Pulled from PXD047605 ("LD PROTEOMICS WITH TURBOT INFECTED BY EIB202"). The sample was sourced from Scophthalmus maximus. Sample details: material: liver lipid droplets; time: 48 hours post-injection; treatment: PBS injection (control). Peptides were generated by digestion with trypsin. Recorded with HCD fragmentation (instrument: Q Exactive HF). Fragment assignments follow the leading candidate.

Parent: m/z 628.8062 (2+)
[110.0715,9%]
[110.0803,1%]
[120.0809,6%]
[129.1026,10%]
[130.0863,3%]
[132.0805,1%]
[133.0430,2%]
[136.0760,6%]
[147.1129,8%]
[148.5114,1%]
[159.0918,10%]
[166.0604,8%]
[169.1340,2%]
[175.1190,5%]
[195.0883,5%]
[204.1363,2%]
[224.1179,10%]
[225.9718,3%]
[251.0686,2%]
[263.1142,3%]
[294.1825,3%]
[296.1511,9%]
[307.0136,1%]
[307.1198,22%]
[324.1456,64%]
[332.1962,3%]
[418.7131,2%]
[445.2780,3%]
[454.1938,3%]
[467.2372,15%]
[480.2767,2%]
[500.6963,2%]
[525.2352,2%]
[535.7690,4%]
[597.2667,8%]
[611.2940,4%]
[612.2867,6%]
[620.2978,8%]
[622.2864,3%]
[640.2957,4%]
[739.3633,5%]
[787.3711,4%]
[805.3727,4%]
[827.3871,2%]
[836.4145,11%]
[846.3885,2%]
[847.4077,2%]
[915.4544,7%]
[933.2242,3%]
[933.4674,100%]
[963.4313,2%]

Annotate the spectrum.
* 147.1129 = y1
* 294.1825 = y2
* 480.2767 = y4
* 739.3633 = y7
* 836.4145 = y8
* 418.7131 = y8^2
* 933.4674 = y9
* 467.2372 = y9^2
* 535.7690 = y10^2
* 324.1456 = b2
* 963.4313 = b9
* 129.1026 = y1-18
* 130.0863 = y1-17
* 915.4544 = y9-18
* 296.1511 = a2
* 620.2978 = parent-17^2
* 454.1938 = int(PPGSD)
* 110.0715 = immonium H
* 120.0809 = immonium F
* 159.0918 = immonium W

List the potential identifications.
WHPPGSDSVFK
Assignment confidence: high, 99%